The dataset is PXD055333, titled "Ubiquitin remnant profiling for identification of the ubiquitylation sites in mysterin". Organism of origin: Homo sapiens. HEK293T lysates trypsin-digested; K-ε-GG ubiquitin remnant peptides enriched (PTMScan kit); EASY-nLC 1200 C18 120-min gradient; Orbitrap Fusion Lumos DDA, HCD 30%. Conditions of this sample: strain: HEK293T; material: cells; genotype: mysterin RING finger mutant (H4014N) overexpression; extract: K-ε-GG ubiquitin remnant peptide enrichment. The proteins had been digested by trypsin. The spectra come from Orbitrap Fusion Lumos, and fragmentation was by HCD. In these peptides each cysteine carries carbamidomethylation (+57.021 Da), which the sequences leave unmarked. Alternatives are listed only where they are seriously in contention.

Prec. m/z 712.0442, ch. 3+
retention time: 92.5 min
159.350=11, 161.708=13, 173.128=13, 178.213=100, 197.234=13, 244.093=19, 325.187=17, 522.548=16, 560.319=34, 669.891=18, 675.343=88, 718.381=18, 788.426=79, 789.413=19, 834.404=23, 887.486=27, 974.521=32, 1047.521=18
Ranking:
1. SSSILK[GG]GMELSVLDSLNAR [0.90]
Modified residues: a diglycine remnant of ubiquitin on K6
Molecular formula: C89H156N26O32S
Calculated mass: 2133.1100 Da
Explained intensity: 53%
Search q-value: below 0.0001
Protein match: AP-3 complex subunit delta-1 (AP3D1, O14617)
Taxon: Homo sapiens
Assigned peaks: 244.093 = b3-H2O, 560.319 = y5, 675.343 = y6, 788.426 = y7, 887.486 = y8, 974.521 = y9, 1047.521 = b9